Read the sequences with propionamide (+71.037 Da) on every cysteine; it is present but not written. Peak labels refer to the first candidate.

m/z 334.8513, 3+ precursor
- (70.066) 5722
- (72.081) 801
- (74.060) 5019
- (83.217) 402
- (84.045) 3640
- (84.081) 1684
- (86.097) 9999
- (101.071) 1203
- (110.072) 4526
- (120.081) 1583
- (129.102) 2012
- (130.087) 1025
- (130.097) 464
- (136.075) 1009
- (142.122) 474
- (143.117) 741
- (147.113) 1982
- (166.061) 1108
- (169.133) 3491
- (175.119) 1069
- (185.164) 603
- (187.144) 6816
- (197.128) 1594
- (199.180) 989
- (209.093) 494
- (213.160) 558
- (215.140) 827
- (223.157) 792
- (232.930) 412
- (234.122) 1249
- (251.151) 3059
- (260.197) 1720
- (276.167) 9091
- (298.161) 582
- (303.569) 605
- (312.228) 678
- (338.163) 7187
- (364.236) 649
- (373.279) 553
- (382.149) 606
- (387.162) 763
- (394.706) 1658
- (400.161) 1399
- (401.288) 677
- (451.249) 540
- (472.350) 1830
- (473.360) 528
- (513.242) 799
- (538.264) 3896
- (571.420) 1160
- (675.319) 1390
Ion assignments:
| m/z | ion |
|---|---|
| 175.119 | y1 +R |
| 276.167 | y2 +T |
| 538.264 | y4 +FD |
| 675.319 | y5 +H |
| 338.163 | y5^2 |
| 394.706 | y6^2 +L |
| 451.249 | y7^2 +L |
| 215.140 | b2 +TL |
| 197.128 | b2-H2O |
| 74.060 | a1 |
| 187.144 | a2 |
| 223.157 | int LH-CO |
| 251.151 | int LH |
| 364.236 | int LLH |
| 400.161 | int HFD |
| 513.242 | int LHFD |
| 86.097 | immonium L/I |
| 110.072 | immonium H |
| 120.081 | immonium F |
Best candidate: TLLHFDTR
Confidence in the match: firm, 99%
Modifications: none
Backbone bonds with an ion: 6 of 7
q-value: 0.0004
Order not shown by the fragments: F5-D6

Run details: In terms of species, the sample is from Bos taurus. Sample details: strain: German Holstein; material: kidney cortex and medulla; medium: total mixed ration, 15% crude protein. Protein digestion was performed with trypsin. Recorded on Q Exactive HF.